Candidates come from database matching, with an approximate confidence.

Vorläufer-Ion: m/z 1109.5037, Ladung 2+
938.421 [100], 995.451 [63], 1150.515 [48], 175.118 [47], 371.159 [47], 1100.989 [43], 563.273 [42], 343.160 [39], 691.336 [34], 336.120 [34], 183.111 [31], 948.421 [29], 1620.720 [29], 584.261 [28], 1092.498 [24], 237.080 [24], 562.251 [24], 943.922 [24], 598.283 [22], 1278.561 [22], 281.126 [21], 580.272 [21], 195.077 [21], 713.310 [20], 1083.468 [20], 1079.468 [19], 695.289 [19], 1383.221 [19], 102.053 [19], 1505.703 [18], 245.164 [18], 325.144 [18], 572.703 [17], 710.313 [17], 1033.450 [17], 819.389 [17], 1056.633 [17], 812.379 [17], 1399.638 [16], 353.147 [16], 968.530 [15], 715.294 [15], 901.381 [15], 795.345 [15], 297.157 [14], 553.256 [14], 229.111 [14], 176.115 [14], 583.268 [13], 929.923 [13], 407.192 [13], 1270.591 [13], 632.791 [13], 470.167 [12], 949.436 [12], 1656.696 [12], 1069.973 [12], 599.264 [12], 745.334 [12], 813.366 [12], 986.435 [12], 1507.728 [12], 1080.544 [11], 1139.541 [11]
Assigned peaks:
m/z 175.118: y1
m/z 563.273: y5
m/z 691.336: y6
m/z 819.389: y7
m/z 948.421: y8
m/z 1079.468: y9
m/z 1150.515: y10
m/z 1278.561: y11
m/z 1505.703: y13
m/z 1620.720: y14
m/z 938.421: y17++
m/z 995.451: y18++
m/z 343.160: b3
m/z 598.283: b6
m/z 713.310: b7
m/z 812.379: b8
m/z 1139.541: b11
m/z 1270.591: b12
m/z 1399.638: b13
m/z 929.923: y17-NH3++
m/z 986.435: y18-H2O++
m/z 325.144: b3-H2O
m/z 580.272: b6-H2O
m/z 695.289: b7-H2O
m/z 795.345: b8-NH3
m/z 1100.989: precursor-NH3++
Possible peptides:
* EVNPSADVQQAMEQQTSAER, 0.99
PTMs: none; Elemental formula: C88H144N28O37S; Calculated monoisotopic mass: 2216.9968 Da; Mass error: -1.8 ppm; Cleavages seen: 13 of 19; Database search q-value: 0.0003; From protein: Phosphoesterase (hflC, I3R2N0); Measured neutral mass: 2216.993 Da; Stretches of unproven order: E1-V2, P4-A6, T16-E19

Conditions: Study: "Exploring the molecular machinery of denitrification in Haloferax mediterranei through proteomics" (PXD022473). Material from Haloferax mediterranei ATCC 33500 was analysed. Conditions of this sample: strain: R-4 (ATCC 33500); material: membrane fraction (detergent micelles); genotype: wild type; treatment: anaerobic with 50 mM nitrate (denitrifying); time: 6 days anaerobic incubation; medium: 20% salt water with 0.5% yeast extract; extract: Triton X-100 solubilised membrane proteins; method: reversed-phase peptide LC, positive ESI QTOF, Auto MS/MS. The digesting enzyme was trypsin. Fragment ions were generated by CID.